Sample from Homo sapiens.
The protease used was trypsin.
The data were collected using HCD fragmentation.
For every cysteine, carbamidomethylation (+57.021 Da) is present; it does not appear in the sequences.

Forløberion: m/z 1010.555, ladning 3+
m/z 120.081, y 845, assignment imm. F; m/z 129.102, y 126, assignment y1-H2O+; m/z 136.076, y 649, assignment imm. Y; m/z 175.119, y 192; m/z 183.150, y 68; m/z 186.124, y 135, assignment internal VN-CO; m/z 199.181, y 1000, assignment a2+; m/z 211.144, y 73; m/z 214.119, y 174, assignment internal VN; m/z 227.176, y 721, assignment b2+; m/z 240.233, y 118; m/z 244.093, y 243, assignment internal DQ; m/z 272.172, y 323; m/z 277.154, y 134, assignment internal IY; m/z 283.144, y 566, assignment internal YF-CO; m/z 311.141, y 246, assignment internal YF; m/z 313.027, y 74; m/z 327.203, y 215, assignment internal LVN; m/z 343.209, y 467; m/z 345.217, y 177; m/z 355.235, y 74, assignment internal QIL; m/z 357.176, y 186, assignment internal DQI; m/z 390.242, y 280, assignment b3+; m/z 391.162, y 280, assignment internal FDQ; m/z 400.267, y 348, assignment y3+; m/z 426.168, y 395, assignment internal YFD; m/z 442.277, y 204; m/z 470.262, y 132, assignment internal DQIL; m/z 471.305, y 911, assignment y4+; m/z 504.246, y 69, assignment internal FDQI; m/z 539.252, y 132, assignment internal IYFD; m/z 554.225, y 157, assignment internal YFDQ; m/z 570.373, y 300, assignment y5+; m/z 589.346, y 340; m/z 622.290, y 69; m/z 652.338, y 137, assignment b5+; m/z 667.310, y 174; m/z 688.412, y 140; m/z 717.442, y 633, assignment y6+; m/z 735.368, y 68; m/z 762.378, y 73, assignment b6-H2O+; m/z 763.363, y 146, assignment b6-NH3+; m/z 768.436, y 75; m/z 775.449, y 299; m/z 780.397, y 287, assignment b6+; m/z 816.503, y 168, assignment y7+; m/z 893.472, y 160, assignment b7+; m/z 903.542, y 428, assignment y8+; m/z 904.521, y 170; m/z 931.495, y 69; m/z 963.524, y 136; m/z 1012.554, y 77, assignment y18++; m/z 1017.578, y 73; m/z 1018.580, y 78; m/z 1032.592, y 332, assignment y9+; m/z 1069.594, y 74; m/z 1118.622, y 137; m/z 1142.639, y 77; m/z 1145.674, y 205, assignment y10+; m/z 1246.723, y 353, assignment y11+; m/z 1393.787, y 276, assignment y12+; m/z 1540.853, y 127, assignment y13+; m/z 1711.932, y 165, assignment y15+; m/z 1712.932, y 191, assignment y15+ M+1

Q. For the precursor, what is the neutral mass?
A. 3028.643 Da, found by subtracting 1.00728 from the m/z and multiplying the difference by 3.

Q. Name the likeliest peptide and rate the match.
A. IIYFDQILVNVGNFFTLESVFVAPRK
Assignment confidence: very strong
Alternatives: nothing close